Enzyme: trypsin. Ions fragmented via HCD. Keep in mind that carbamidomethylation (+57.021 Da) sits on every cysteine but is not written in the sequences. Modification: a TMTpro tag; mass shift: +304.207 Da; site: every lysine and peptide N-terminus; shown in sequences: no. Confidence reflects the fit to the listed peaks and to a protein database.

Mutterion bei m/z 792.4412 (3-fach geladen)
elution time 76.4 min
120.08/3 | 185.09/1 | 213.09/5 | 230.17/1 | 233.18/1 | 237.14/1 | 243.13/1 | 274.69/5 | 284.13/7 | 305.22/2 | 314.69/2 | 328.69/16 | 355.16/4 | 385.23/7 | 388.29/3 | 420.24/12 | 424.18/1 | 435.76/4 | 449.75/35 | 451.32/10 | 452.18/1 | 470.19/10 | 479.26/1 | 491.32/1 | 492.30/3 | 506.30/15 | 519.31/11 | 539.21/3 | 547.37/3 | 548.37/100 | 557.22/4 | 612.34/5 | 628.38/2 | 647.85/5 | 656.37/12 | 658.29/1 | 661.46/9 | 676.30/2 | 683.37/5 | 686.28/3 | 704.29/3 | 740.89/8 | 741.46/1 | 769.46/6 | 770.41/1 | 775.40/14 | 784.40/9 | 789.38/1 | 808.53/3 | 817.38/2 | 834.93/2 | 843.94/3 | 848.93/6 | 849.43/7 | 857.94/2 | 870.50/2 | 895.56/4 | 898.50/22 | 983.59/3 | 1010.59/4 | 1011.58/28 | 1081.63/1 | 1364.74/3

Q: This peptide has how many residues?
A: Peptide length = 16 residues.

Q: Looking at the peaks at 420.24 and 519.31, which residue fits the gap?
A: That is a gap of 99.07, so it matches valine (V) (residue mass 99.07).

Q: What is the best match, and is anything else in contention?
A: DVHLEIPDAADSFIPK (prob. 0.99)

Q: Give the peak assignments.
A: 120.08 imm. F, 185.09 int(PD-28), 213.09 int(PD), 237.14 int(VH), 243.13 int(LE), 274.69 y2^2+, 284.13 int(PDA), 305.22 cleaved tag, 328.69 b3^2+, 355.16 int(PDAA), 385.23 b4^2+, 420.24 b1, 449.75 b5^2+, 451.32 y1, 470.19 int(PDAAD), 479.26 int(VHLE), 491.32 a2, 506.30 b6^2+, 519.31 b2, 548.37 y2, 557.22 int(PDAADS), 612.34 b8^2+, 628.38 a3, 647.85 b9^2+, 656.37 b3, 661.46 y3, 683.37 b10^2+, 740.89 b11^2+, 741.46 a4, 769.46 b4, 775.40 b12-18^2+, 784.40 b12^2+, 808.53 y4, 848.93 b13-18^2+, 849.43 b13-18^2+ 13C, 857.94 b13^2+, 870.50 a5, 895.56 y5, 898.50 b5, 983.59 a6, 1010.59 y6, 1011.58 b6, 1081.63 y7, 1364.74 y10

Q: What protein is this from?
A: RAB11-binding protein RELCH (Relch, Q148V7), residues 435 to 450.